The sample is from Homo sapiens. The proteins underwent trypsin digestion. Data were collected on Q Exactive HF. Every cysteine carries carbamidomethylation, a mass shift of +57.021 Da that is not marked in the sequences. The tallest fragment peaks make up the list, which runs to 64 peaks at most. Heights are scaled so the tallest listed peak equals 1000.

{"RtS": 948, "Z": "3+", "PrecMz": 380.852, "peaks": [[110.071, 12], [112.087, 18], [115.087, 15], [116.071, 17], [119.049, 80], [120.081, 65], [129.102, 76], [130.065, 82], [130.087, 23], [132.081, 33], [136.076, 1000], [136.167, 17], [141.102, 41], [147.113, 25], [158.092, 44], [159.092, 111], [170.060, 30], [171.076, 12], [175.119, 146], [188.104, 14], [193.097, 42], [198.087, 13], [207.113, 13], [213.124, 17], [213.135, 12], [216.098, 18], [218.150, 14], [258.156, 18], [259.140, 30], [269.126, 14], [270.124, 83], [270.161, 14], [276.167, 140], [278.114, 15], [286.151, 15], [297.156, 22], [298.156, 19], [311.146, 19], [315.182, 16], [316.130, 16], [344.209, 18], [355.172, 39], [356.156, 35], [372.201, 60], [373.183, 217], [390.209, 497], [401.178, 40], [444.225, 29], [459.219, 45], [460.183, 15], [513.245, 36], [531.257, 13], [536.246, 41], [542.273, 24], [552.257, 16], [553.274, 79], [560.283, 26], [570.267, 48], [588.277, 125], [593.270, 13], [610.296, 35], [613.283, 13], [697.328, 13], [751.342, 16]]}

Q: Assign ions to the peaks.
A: 175.12 (y1); 276.17 (y2); 390.21 (y3); 553.27 (y4); 610.30 (y5); 697.33 (y6); 315.18 (b2); 158.09 (b2++); 444.23 (b3); 531.26 (b4); 588.28 (b5); 751.34 (b6); 258.16 (y2-H2O); 259.14 (y2-NH3); 372.20 (y3-H2O); 373.18 (y3-NH3); 536.25 (y4-NH3); 593.27 (y5-NH3); 298.16 (b2-NH3); 513.25 (b4-H2O); 570.27 (b5-H2O); 560.28 (a5); 188.10 (internal NT-CO); 198.09 (internal NT-H2O); 216.10 (internal NT); 278.11 (internal YN); 316.13 (internal WE); 460.18 (internal WESG); 112.09 (imm R-NH3); 136.08 (imm Y); 159.09 (imm W)

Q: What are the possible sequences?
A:
* KWESGYNTR 0.99

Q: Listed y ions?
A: y1, y2, y3, y4, y5 and y6.

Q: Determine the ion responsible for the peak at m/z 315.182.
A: m/z 315.182 represents b2, namely the first 2 residues (KW), charge 1+.

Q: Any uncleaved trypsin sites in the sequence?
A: 1 found, after K1.

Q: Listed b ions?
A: b2, b3, b4, b5 and b6.